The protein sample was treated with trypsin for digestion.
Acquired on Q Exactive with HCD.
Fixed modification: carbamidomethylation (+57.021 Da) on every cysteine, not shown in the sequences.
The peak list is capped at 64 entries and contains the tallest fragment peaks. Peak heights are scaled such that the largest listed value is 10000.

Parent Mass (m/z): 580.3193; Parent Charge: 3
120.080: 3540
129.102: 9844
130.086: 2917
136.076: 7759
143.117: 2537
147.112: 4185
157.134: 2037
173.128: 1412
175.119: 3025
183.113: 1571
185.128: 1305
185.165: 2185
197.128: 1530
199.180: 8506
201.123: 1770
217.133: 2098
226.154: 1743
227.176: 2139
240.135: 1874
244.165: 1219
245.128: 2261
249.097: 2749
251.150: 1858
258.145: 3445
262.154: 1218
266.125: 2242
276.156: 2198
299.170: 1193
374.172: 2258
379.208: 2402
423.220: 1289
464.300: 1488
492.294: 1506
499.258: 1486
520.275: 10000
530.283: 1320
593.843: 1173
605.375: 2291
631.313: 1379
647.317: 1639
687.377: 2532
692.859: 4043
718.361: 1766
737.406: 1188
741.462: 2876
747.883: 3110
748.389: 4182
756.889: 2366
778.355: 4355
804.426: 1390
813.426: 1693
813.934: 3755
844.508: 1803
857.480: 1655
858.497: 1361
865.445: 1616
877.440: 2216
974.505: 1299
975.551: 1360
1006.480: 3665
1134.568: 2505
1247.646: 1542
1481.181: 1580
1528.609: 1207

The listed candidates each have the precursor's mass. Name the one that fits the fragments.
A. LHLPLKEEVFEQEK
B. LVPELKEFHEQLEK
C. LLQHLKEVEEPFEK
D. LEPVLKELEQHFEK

Answer: C

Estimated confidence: 0.99
Fragment annotation: {"120.080": "F immonium", "129.102": "y1-H2O", "130.086": "y1-NH3", "147.112": "y1", "199.180": "a2", "217.133": "internal-PF-CO", "227.176": "b2", "245.128": "internal-PF", "251.150": "internal-HL", "258.145": "y2-H2O", "266.125": "internal-QH", "276.156": "y2", "374.172": "internal-EPF", "379.208": "internal-LQH", "423.220": "y3", "464.300": "a4", "492.294": "b4", "520.275": "y4", "605.375": "b5", "631.313": "y5-H2O", "692.859": "y11++", "747.883": "y12-H2O++", "748.389": "y12-NH3++", "756.889": "y12++", "778.355": "y6", "804.426": "y13-H2O++", "813.426": "y13++", "844.508": "b7-H2O", "877.440": "y7", "1006.480": "y8", "1134.568": "y9", "1247.646": "y10"}